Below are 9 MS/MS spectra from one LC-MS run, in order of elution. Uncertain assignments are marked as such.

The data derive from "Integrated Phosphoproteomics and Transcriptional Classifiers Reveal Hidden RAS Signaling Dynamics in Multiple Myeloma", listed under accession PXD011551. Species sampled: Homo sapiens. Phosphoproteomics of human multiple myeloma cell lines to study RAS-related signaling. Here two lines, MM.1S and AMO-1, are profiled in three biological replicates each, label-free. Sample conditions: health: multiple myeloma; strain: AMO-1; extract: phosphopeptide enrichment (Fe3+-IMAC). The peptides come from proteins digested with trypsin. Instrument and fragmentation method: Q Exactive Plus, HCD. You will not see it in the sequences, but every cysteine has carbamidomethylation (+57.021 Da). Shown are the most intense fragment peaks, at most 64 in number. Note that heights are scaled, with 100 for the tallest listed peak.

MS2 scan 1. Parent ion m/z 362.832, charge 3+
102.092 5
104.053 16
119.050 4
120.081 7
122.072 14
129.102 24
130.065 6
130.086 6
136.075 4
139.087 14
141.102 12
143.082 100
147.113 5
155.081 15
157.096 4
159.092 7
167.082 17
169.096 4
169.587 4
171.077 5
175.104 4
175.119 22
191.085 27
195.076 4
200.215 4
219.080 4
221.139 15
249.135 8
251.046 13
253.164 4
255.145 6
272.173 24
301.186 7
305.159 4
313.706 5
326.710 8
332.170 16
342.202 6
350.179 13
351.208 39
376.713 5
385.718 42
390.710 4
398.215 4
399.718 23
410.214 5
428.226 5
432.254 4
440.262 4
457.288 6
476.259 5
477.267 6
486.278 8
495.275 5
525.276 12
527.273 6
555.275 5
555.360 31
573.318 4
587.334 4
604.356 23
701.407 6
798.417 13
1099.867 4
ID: SMS(+79.97)PFRGPK
Match probability: 99%
Modified residues: phosphorylation on S3; Chemical formula: C44H72N13O15PS; Theoretical neutral mass: 1085.4729 Da; Share of listed intensity explained: 30%; Species: Homo sapiens
Peak labels:
104.053 → imm. M
120.081 → imm. F
129.102 → y(1)-H2O
130.086 → y(1)-NH3
147.113 → y(1)
191.085 → a(2)
219.080 → b(2)
301.186 → y(3)
351.208 → y(6)²⁺
385.718 → y(7)-H3PO4²⁺
440.262 → y(4)-NH3
457.288 → y(4)
587.334 → y(5)-NH3
604.356 → y(5)
701.407 → y(6)

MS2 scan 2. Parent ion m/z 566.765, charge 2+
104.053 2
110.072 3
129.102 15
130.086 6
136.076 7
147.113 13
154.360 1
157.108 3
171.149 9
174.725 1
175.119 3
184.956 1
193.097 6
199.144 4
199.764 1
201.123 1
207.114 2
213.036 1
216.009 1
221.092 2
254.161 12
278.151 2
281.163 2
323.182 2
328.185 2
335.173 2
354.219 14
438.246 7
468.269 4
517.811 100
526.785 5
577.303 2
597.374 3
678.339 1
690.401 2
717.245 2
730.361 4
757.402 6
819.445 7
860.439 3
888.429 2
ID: RPS(+79.97)YTLGMK
Match probability: 75%
Alternatives: RPSYT(+79.97)LGMK [25%]
The doubt is over which residue is modified.
Species: Homo sapiens
Peak labels under the best match:
104.053 → imm. M
129.102 → y(1)-H2O
130.086 → y(1)-NH3
136.076 → imm. Y
147.113 → y(1)
254.161 → b(2)
278.151 → y(2)
323.182 → b(3)-H3PO4
335.173 → y(3)
757.402 → b(7)-H3PO4
888.429 → b(8)-H3PO4

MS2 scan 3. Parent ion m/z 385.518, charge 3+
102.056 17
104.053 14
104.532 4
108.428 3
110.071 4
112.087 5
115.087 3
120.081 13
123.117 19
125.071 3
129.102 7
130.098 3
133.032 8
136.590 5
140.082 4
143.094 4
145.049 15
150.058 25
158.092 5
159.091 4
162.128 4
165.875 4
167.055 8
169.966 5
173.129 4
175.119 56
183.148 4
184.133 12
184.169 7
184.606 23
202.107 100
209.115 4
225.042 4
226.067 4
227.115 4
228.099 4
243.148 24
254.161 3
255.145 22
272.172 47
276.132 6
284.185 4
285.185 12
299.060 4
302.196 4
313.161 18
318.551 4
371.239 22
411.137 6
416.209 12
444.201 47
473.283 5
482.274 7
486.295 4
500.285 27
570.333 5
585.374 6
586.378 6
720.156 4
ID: SRS(+79.97)MLEVPR
Match probability: 85%
Alternatives: S(+79.97)RSMLEVPR [15%]
The doubt is over which residue is modified.
Modified residues: phosphorylation on S3; Chemical formula: C44H80N15O17PS; Theoretical neutral mass: 1153.5315 Da; Share of listed intensity explained: 43%; Species: Homo sapiens
Peak labels under the best match:
102.056 → imm. E
104.053 → imm. M
112.087 → imm. R-NH3
136.590 → y(2)²⁺
158.092 → y(1)-NH3
175.119 → y(1)
227.115 → b(2)-NH3
254.161 → y(2)-H2O
255.145 → y(2)-NH3
272.172 → y(2)
313.161 → b(3)-H3PO4
371.239 → y(3)
411.137 → b(3)
444.201 → b(4)-H3PO4
482.274 → y(4)-H2O
500.285 → y(4)

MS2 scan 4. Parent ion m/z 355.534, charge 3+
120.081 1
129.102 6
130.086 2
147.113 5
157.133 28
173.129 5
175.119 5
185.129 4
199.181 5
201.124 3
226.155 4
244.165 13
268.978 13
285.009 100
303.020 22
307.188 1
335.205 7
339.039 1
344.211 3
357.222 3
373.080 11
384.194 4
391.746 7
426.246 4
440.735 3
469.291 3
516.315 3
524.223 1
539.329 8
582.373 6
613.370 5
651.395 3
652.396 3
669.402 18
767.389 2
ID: ALLSLRS(+79.97)PK
Match probability: 95%
Modified residues: phosphorylation on S7; Chemical formula: C44H82N13O15P; Theoretical neutral mass: 1063.5791 Da; Share of listed intensity explained: 36%; Species: Homo sapiens
Peak labels:
129.102 → y(1)-H2O
130.086 → y(1)-NH3
147.113 → y(1)
157.133 → a(2)
185.129 → b(2)
226.155 → y(2)-H2O
244.165 → y(2)
335.205 → y(6)-H3PO4²⁺
357.222 → int. SLR
384.194 → y(6)²⁺
391.746 → y(7)-H3PO4²⁺
440.735 → y(7)²⁺
469.291 → y(4)-H3PO4
524.223 → int. SLRS(+79.97)
582.373 → y(5)-H3PO4
669.402 → y(6)-H3PO4

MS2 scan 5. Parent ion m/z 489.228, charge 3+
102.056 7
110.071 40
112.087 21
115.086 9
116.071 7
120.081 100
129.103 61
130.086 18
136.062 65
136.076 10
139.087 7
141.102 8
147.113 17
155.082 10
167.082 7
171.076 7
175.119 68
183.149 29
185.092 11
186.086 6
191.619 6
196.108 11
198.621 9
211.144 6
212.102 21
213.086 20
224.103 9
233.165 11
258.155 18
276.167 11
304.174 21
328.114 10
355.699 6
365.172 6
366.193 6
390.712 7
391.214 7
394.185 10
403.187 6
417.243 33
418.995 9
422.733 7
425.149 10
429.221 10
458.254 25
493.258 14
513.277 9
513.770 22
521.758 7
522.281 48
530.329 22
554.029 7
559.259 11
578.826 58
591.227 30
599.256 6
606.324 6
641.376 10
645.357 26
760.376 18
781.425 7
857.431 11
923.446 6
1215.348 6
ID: TRS(+79.97)PSPDDILER
Match probability: 90%
Alternatives: TRSPS(+79.97)PDDILER [5%]
The doubt is over which residue is modified.
Modified residues: phosphorylation on S3; Chemical formula: C57H97N18O25P; Theoretical neutral mass: 1464.6610 Da; Share of listed intensity explained: 25%; Species: Homo sapiens
Peak labels under the best match:
102.056 → imm. E
112.087 → imm. R-NH3
175.119 → y(1)
258.155 → b(2)
328.114 → int. PDD
417.243 → y(3)
425.149 → b(3)
429.221 → y(7)²⁺
530.329 → y(4)
591.227 → b(5)-H2O
645.357 → y(5)
760.376 → y(6)
857.431 → y(7)

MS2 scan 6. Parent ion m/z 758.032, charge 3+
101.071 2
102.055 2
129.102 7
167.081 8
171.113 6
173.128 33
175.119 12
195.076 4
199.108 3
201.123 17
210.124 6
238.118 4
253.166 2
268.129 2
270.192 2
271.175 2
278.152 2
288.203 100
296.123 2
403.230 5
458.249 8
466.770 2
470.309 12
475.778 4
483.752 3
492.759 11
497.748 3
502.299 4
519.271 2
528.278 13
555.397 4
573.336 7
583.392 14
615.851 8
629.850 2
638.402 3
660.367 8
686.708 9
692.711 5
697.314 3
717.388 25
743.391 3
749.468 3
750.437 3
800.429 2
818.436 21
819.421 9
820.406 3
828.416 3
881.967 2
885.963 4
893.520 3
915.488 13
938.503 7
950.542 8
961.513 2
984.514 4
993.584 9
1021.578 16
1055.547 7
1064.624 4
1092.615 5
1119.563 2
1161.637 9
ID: TVIRLPS(+79.97)GSGAAS(+79.97)PTGSAVDIR
Match probability: 55%
Alternatives: TVIRLPSGS(+79.97)GAAS(+79.97)PTGSAVDIR [40%]
The doubt is over which residue is modified.
Species: Homo sapiens
Peak labels under the best match:
171.113 → int. AV
173.128 → a(2)
175.119 → y(1)
199.108 → int. PT
201.123 → b(2)
270.192 → y(2)-H2O
271.175 → y(2)-NH3
288.203 → y(2)
403.230 → y(3)
458.249 → y(9)²⁺
470.309 → b(4)
475.778 → b(10)-H3PO4²⁺
492.759 → y(10)-H3PO4²⁺
502.299 → y(4)
528.278 → y(11)-H3PO4²⁺
555.397 → a(5)
573.336 → y(5)
583.392 → b(5)
660.367 → y(6)
717.388 → y(7)
749.468 → b(7)-H3PO4
800.429 → y(8)-H2O
818.436 → y(8)
893.520 → b(9)-H3PO4
915.488 → y(9)
950.542 → b(10)-H3PO4
984.514 → y(10)-H3PO4
1021.578 → b(11)-H3PO4
1055.547 → y(11)-H3PO4
1092.615 → b(12)-H3PO4
1119.563 → b(11)

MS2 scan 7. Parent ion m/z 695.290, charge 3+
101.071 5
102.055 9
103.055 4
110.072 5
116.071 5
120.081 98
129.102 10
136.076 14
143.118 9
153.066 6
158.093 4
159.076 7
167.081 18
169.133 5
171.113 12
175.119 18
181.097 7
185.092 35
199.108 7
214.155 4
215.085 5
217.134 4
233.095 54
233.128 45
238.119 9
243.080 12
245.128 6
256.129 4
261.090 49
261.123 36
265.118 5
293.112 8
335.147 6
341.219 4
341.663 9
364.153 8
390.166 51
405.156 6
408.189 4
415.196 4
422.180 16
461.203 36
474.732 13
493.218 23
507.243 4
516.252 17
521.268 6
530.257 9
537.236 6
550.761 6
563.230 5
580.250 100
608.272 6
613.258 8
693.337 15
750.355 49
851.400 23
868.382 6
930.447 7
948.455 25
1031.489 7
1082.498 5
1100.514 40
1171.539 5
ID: EMFPYEAST(+79.97)PTGISASCR
Match probability: 95%
Modified residues: phosphorylation on T9; Chemical formula: C85H131N22O33PS2; Theoretical neutral mass: 2082.8428 Da; Share of listed intensity explained: 78%; Species: Homo sapiens
Peak labels:
102.055 → a(1)
120.081 → imm. F
136.076 → imm. Y
143.118 → int. GI-CO
158.093 → y(1)-NH3
159.076 → int. AS
171.113 → int. GI
175.119 → y(1)
181.097 → int. PT-H2O
199.108 → int. PT
217.134 → int. FP-CO
233.095 → a(2)
233.128 → int. PY-CO
238.119 → int. PTG-H2O
243.080 → b(2)-H2O
245.128 → int. FP
256.129 → int. PTG
261.090 → b(2)
261.123 → int. PY
265.118 → int. YE-CO
293.112 → int. YE
335.147 → y(2)
390.166 → int. PYE
405.156 → y(3)-NH3
408.189 → int. FPY
422.180 → y(3)
461.203 → int. PYEA
474.732 → y(9)²⁺
493.218 → y(4)
516.252 → y(10)-H3PO4²⁺
537.236 → int. FPYE
580.250 → y(5)
693.337 → y(6)
750.355 → y(7)
851.400 → y(8)
930.447 → y(9)-H2O
948.455 → y(9)
1031.489 → y(10)-H3PO4

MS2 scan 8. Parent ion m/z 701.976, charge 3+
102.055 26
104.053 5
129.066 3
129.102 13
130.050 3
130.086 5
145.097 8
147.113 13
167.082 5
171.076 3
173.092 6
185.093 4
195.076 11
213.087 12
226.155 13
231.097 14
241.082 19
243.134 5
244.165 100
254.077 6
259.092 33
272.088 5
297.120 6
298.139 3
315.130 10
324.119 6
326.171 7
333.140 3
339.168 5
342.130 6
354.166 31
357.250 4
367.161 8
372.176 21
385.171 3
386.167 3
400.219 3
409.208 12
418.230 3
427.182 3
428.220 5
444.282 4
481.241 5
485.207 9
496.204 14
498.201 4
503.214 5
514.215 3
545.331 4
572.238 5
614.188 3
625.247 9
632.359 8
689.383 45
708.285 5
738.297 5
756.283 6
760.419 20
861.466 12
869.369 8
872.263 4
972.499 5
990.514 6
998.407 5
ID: EELMSS(+79.97)DLEETAGSTSIPK
Match probability: 60%
Alternatives: EELMS(+79.97)SDLEETAGSTSIPK [40%]
The doubt is over which residue is modified.
Species: Homo sapiens
Peak labels under the best match:
102.055 → a(1)
104.053 → imm. M
129.066 → int. AG
129.102 → y(1)-H2O
130.086 → y(1)-NH3
145.097 → int. TA-CO
147.113 → y(1)
173.092 → int. TA
226.155 → y(2)-H2O
231.097 → a(2)
241.082 → b(2)-H2O
243.134 → int. EL
244.165 → y(2)
259.092 → b(2)
333.140 → int. GSTS
354.166 → b(3)-H2O
357.250 → y(3)
372.176 → b(3)
444.282 → y(4)
485.207 → b(4)-H2O
503.214 → b(4)
545.331 → y(5)
572.238 → b(5)-H2O
632.359 → y(6)
689.383 → y(7)
760.419 → y(8)
861.466 → y(9)
972.499 → y(10)-H2O
990.514 → y(10)

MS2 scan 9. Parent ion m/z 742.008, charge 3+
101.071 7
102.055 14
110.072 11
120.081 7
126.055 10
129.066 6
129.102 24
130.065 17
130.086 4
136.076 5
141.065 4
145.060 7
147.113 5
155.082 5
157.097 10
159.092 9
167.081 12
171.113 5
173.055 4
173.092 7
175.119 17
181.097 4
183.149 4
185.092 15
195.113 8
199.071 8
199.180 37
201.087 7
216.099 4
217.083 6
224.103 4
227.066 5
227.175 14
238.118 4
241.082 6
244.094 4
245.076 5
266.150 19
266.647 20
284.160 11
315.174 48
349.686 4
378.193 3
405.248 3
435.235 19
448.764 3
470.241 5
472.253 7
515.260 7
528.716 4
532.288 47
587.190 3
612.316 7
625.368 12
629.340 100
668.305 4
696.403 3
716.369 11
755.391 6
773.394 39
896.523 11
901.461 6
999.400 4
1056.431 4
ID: LLPSVWSES(+79.97)EDGAGSPPPYR
Match probability: 50%
Alternatives: LLPSVWS(+79.97)ESEDGAGSPPPYR [35%]; anything else [15%]
The doubt is over which residue is modified.
Species: Homo sapiens
Peak labels under the best match:
101.071 → int. GA-CO
102.055 → imm. E
129.066 → int. GA
136.076 → imm. Y
145.060 → int. GS
157.097 → int. PS-CO
159.092 → imm. W
167.081 → int. PS-H2O
173.055 → int. DG
175.119 → y(1)
185.092 → int. PS
195.113 → int. PP
199.071 → int. SE-H2O
199.180 → a(2)
216.099 → int. AGS
217.083 → int. SE
227.066 → int. ED-H2O
227.175 → b(2)
244.094 → int. DGA
245.076 → int. ED
266.150 → int. PSV-H2O
266.647 → y(4)²⁺
284.160 → int. PSV
315.174 → y(5)²⁺
349.686 → y(6)-H2O²⁺
378.193 → y(7)-H2O²⁺
435.235 → y(3)
470.241 → int. PSVW
515.260 → y(4)-NH3
532.288 → y(4)
612.316 → y(5)-NH3
629.340 → y(5)
696.403 → b(6)
716.369 → y(6)
773.394 → y(7)
901.461 → y(9)